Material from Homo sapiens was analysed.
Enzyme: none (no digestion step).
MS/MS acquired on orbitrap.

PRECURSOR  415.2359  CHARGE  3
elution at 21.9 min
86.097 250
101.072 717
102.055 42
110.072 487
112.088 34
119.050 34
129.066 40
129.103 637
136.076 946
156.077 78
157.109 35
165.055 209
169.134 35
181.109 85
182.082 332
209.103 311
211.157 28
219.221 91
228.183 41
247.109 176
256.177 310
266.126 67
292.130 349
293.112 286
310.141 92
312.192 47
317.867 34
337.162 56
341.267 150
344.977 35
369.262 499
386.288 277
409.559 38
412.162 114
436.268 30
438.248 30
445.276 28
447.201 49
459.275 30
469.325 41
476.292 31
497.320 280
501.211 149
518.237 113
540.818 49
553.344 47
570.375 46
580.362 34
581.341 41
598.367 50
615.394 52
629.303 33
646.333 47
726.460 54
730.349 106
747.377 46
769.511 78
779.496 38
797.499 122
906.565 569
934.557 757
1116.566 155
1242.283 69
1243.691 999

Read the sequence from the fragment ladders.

The 3+ precursor ion, m/z 415.2359, has neutral mass 1242.686 Da.

y-ion series, C-terminus onward, starting at 19.018 (water plus a proton):
y1 182.082: +163.064 = Y
y2 310.141: +128.059 = Q
y3 447.201: +137.060 = H
y4 518.237: +71.036 = A
y5 646.333: +128.096 = K
y6 747.377: +101.044 = T
Final y -> MH+: 496.32 = residues left unassigned

Starting from a proton (1.007), the b series reads from the N-terminus:
b2 256.177: +255.170 = a gap that could be R + V
b3 369.262: +113.085 = L/I
b4 497.320: +128.058 = Q
b5 598.367: +101.047 = T
b6 726.460: +128.093 = K
b7 797.499: +71.039 = A
b8 934.557: +137.058 = H
MH+ less water exceeds the last b ion by 291.13, corresponding to a gap that could be Q + Y

Sequence with mass gaps: <255.170>LQTKAHQY. Leu and Ile weigh the same, so both are written L.

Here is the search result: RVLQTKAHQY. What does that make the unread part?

RV accounts for the 255.170 gap (calc. 255.170).
Its calculated mass is 1242.683 Da, and the precursor gives 1242.686.

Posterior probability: 0.99
Matched peaks: y1 at 182.082, y2 at 310.141, y3 at 447.201, y4 at 518.237, y5 at 646.333, y6 at 747.377, b2 at 256.177, b3 at 369.262, b4 at 497.320, b5 at 598.367, b6 at 726.460, b7 at 797.499, b8 at 934.557, y2-H2O at 292.130, y2-NH3 at 293.112, y4-NH3 at 501.211, y5-NH3 at 629.303, y6-NH3 at 730.349, b5-H2O at 580.362, b5-NH3 at 581.341, b7-H2O at 779.496, b8-NH3(2+) at 459.275, a2 at 228.183, a3 at 341.267, a4 at 469.325, a5 at 570.375, a7 at 769.511, a8 at 906.565, prec-NH3(3+) at 409.559, prec at 1243.691, internal AH-CO at 181.109, internal AH at 209.103, internal HQ at 266.126, internal AHQ at 337.162, internal TKAH at 438.248, immonium L/I at 86.097, immonium Q at 101.072, immonium H at 110.072, immonium R-NH3 at 112.088, immonium Y at 136.076